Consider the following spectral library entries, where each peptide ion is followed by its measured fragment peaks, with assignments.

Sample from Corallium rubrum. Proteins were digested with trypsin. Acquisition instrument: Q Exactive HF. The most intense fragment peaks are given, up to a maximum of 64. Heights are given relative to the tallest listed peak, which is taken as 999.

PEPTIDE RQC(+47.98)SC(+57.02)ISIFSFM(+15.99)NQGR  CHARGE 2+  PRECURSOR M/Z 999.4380
285.167/999 [b2],
441.221/659,
1138.571/499 [y10-CH4SO],
1202.563/401 [y10],
523.195/312 [b4],
1002.448/282 [y8],
328.209/267,
436.162/248 [b3],
574.206/247,
938.461/231,
1411.686/226 [y12-CH4SO],
665.215/224 [b5-H2O],
1475.676/211 [y12],
855.379/198 [y7],
791.376/179 [y7-CH4SO],
505.180/154 [b4-H2O],
1115.532/127 [y9],
768.333/119,
1051.526/119 [y9-CH4SO],
495.201/118 [a4],
302.173/111,
232.141/110 [y2],
522.211/102,
455.178/101,
474.243/97 [y4],
354.190/96,
1562.691/94,
175.119/88 [y1],
360.199/86 [y3],
1498.714/82 [y13-CH4SO],
1251.653/82 [y11-CH4SO],
683.224/81 [b5],
423.211/77,
796.315/68 [b6],
257.173/67 [a2],
540.214/56,
120.081/46 [immonium F],
1476.703/45,
185.092/45,
477.192/44,
704.345/43 [y6-CH4SO],
568.262/42,
856.359/41,
621.277/37 [y5],
705.300/36,
157.109/36 [y1-H2O],
478.170/34,
939.444/33,
129.103/33,
714.338/32,
1137.590/32,
197.130/32,
1412.669/30,
778.292/29 [b6-H2O],
1563.732/28,
865.318/28,
205.118/27,
592.221/27,
424.201/26,
304.126/25,
268.141/24 [b2-NH3],
457.224/24,
138.056/23,
340.151/23
Match probability: 90%

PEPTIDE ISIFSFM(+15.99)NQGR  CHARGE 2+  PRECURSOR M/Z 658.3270
120.081/999 [immonium F],
136.076/921,
201.124/669 [b2],
173.129/647 [a2],
855.379/599 [y7],
791.382/599 [y7-CH4SO],
938.450/546 [b8-H2O],
175.119/514 [y1],
1002.455/458 [y8],
296.197/354 [b3-H2O],
129.103/332,
704.354/282 [y6-CH4SO],
233.166/276 [internal IF-CO],
267.089/223,
232.140/207 [y2],
249.161/194,
474.244/191 [y4],
110.072/183,
1051.526/181,
147.113/168,
183.113/161 [b2-H2O],
768.348/158 [y6],
1138.558/156,
621.273/146 [y5],
261.158/89 [internal IF],
130.087/88,
545.304/84,
158.092/81 [y1-NH3],
295.085/79,
235.108/79 [internal FS],
183.150/78,
207.114/77 [internal FS-CO],
272.173/75,
170.037/72,
127.087/71,
1202.554/68 [y10],
314.207/65 [b3],
237.123/65,
155.082/65,
557.282/59 [y5-CH4SO],
205.097/53,
468.259/52,
360.203/52 [y3],
157.109/51 [y1-H2O],
199.182/50,
334.137/47,
171.114/46,
304.088/45,
169.133/45,
303.172/45,
417.212/44,
193.098/42,
112.087/40 [immonium R-NH3]
Match probability: 99%

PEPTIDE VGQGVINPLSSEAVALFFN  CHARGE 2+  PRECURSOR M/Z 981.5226
120.081/999 [immonium F],
280.129/393 [y2],
267.149/367 [b3-H2O],
295.144/245 [internal FF],
133.061/239 [y1],
1252.658/195 [b13],
668.371/147 [b7],
263.102/121 [y2-NH3],
441.242/111 [b5],
261.160/102 [internal LF],
585.290/98 [internal PLSSEA],
332.197/96 [internal ALF],
554.330/89 [b6],
684.354/88,
285.156/80 [b3],
183.150/79 [internal PL-CO],
755.395/73,
651.347/73 [b7-NH3],
798.399/72,
427.198/72 [y3],
1422.766/68 [b15],
233.165/66 [internal LF-CO],
699.330/65,
185.129/62 [internal AL],
413.250/62 [a5],
298.177/59 [internal PLS],
129.102/57 [a2],
878.510/55 [b9],
514.256/36,
211.144/36 [internal PL],
396.228/32,
143.118/31 [internal AV-CO],
186.088/31 [internal GQ],
1235.626/30 [b13-NH3],
1181.623/30 [b12],
965.526/29 [b10],
228.135/28 [internal IN],
157.133/27 [internal AL-CO],
869.437/27,
171.113/27 [internal AV],
159.092/26,
1016.561/26,
911.476/25,
199.072/25,
270.183/25 [internal GVI],
669.385/25,
279.147/23,
157.098/22 [b2],
342.178/22 [b4],
147.113/22,
136.076/22,
1234.652/21 [b13-H2O],
881.883/21,
243.108/21 [internal GQG],
917.905/21,
353.183/21,
496.242/21,
288.118/21 [internal SEA],
286.105/20,
375.152/20 [internal SSEA],
610.282/20,
569.307/19,
354.143/19,
666.348/19
Match probability: 99%